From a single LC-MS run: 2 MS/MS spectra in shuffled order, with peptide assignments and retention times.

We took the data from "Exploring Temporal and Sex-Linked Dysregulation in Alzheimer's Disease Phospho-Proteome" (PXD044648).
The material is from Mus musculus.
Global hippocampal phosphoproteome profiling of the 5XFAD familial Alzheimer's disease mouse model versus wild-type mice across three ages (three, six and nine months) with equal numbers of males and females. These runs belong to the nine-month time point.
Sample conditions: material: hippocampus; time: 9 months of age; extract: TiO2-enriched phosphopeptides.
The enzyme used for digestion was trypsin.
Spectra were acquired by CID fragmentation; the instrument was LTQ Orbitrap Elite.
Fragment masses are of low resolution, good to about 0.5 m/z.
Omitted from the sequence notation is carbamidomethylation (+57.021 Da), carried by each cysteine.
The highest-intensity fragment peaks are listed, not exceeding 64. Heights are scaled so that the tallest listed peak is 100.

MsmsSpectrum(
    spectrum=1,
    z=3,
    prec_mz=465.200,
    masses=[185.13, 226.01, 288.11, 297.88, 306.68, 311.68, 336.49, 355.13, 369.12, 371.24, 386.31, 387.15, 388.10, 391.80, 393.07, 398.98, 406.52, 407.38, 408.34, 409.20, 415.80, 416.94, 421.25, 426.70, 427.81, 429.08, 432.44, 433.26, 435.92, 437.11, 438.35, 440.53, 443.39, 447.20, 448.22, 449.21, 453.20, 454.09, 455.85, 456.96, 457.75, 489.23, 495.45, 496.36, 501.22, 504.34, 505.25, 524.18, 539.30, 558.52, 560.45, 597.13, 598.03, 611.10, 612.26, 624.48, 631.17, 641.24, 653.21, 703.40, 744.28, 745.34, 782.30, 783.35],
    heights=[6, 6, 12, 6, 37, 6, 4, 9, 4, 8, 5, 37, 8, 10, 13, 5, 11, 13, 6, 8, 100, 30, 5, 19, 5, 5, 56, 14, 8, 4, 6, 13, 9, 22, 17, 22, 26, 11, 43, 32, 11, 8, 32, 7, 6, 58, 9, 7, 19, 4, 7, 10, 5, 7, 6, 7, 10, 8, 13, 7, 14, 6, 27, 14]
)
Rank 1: AEGEPQEES(ph)PLK
Reliability: very likely
Other possibilities: none
Assigned peaks: {"504.34": "y8++", "432.44": "precursor-H3PO4+++", "455.85": "y7++", "387.15": "b4", "306.68": "b6++", "782.30": "y6", "426.70": "b8-H2O++", "783.35": "y6 isotope", "653.21": "y5", "391.80": "y6++", "597.13": "y10++", "371.24": "b7++", "435.92": "b8++", "388.10": "b4 isotope", "524.18": "y4", "369.12": "b4-H2O"}
Retention time: 42.1 min

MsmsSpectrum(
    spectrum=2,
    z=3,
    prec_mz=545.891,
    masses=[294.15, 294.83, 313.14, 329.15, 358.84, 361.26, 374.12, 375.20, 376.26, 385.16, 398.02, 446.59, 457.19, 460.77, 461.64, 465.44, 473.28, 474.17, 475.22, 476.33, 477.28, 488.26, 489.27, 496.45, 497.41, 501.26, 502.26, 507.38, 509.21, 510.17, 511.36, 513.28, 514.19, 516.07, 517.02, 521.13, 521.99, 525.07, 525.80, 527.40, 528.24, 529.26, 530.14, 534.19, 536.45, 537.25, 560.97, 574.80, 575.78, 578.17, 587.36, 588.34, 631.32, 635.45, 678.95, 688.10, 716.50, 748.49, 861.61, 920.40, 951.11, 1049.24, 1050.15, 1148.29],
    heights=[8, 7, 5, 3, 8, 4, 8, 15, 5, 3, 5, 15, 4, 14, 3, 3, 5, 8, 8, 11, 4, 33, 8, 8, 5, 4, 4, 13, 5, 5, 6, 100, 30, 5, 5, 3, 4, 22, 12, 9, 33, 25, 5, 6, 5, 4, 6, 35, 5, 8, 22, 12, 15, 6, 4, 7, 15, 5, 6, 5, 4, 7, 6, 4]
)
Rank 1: DS(ph)PES(ph)PFEVIIDK
Reliability: near certain
Other possibilities: none
Assigned peaks: {"513.28": "precursor-H3PO4+++", "574.80": "b9++", "488.26": "y4", "587.36": "y5", "525.07": "b8++", "631.32": "b10++", "375.20": "y3", "716.50": "y6", "460.77": "b7++", "476.33": "b8-H3PO4++", "358.84": "y6++", "489.27": "y4 isotope", "578.17": "b5-H3PO4", "1049.24": "b8", "1050.15": "b8 isotope", "376.26": "y3 isotope", "920.40": "b7", "509.21": "b4", "1148.29": "b9"}
Retention time: 87.7 min